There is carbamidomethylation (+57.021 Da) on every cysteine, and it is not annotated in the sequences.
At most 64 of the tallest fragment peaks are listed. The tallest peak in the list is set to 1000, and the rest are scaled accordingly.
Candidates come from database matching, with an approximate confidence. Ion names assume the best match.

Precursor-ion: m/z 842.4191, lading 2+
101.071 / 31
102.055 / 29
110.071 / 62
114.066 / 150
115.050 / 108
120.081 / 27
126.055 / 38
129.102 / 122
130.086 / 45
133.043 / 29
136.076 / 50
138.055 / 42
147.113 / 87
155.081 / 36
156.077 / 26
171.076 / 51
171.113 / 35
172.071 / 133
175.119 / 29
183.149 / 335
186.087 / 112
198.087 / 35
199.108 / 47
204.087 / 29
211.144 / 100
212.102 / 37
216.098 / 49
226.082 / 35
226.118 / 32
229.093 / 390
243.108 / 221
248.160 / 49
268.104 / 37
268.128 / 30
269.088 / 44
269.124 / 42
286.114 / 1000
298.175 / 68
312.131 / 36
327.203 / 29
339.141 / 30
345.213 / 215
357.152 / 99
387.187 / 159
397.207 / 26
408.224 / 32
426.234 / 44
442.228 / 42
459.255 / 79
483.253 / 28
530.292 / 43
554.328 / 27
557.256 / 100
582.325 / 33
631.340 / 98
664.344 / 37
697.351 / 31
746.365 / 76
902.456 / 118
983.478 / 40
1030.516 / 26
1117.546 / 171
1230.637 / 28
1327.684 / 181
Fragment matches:
| m/z | ion |
|---|---|
| 147.113 | y1 |
| 248.160 | y2 |
| 345.213 | y3 |
| 459.255 | y4 |
| 530.292 | y5 |
| 631.340 | y6 |
| 746.365 | y7 |
| 902.456 | y9 |
| 1030.516 | y10 |
| 1117.546 | y11 |
| 1230.637 | y12 |
| 1327.684 | y13 |
| 664.344 | y13 2+ |
| 115.050 | b1 |
| 229.093 | b2 |
| 286.114 | b3 |
| 357.152 | b4 |
| 129.102 | y1-H2O |
| 130.086 | y1-NH3 |
| 327.203 | y3-H2O |
| 442.228 | y4-NH3 |
| 268.104 | b3-H2O |
| 269.088 | b3-NH3 |
| 339.141 | b4-H2O |
| 171.113 | PT-CO internal |
| 172.071 | NG internal |
| 183.149 | PI-CO internal |
| 186.087 | QG internal |
| 198.087 | SQ-H2O internal |
| 199.108 | PT internal |
| 211.144 | PI internal |
| 212.102 | NP internal |
| 216.098 | SQ internal |
| 226.118 | GAP internal |
| 243.108 | NGA internal |
| 298.175 | PIS internal |
| 387.187 | VDTA internal |
| 426.234 | PISQ internal |
| 483.253 | PISQG internal |
| 582.325 | PISQGV internal |
| 101.071 | Q immonium |
Putative peptide: [Carbamyl]-ANGAPISQGVDTANPTK (prob. 85%); else something unlisted (prob. 15%)
Modifications: carbamylation on the N-terminus
Chemical formula: C69H114N22O27
Theoretical neutral mass: 1682.8224 Da
Error: +0.8 ppm
Backbone bonds with an ion: 15 of 16
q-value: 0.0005
Order not shown by the fragments: G9-V10

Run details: Sample species: Rattus norvegicus. The sample: method: nanoLC-MS/MS, data-dependent acquisition, label-free. The peptides come from proteins digested with trypsin.